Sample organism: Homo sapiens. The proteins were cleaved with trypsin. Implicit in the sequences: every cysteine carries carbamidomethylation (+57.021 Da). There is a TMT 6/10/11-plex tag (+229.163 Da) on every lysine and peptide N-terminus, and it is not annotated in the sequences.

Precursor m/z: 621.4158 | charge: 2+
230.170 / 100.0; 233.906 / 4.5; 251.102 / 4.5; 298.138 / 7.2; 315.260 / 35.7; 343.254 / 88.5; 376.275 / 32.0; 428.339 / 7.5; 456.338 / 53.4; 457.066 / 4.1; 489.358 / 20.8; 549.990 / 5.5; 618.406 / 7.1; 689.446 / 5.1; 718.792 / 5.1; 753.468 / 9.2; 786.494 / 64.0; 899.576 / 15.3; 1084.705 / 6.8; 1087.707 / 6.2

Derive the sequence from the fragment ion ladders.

For the precursor at m/z 621.4158 in charge state 2+, the neutral mass is 1240.817 Da.

y ladder (C-terminus first), start = water + proton (19.018):
y1 376.275: +357.257 = K(+229.16)
y2 489.358: +113.083 = L/I
y3 618.406: +129.048 = E
y4 689.446: +71.040 = A
y5 786.494: +97.048 = P
y6 899.576: +113.082 = L/I
From the final y ion to the whole peptide (MH+): 342.25 = L/I with the terminal +229.16

We read the b series from the N-terminus, starting from a proton (1.007):
b1 343.254: +342.247 = L/I with the terminal +229.16
b2 456.338: +113.084 = L/I
b 753.468: +297.130 = a gap of unknown composition
From: last b ion; to: whole peptide (MH+ - H2O); difference: 470.35 = a gap that could be K(+229.16) + L/I

The match is the peptide LLPAEIK. Its calculated mass is 1240.816 Da. Note that the steps do not separate L from I.

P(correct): 99%
Interpreted peaks: y1 +K (376.275), y2 +I (489.358), y3 +E (618.406), y4 +A (689.446), y5 +P (786.494), y6 +L (899.576), b1 +L (343.254), b2 +L (456.338), b5 +PAE (753.468), a1 (315.260), a2 (428.339), int PAE (298.138), intact tag (230.170)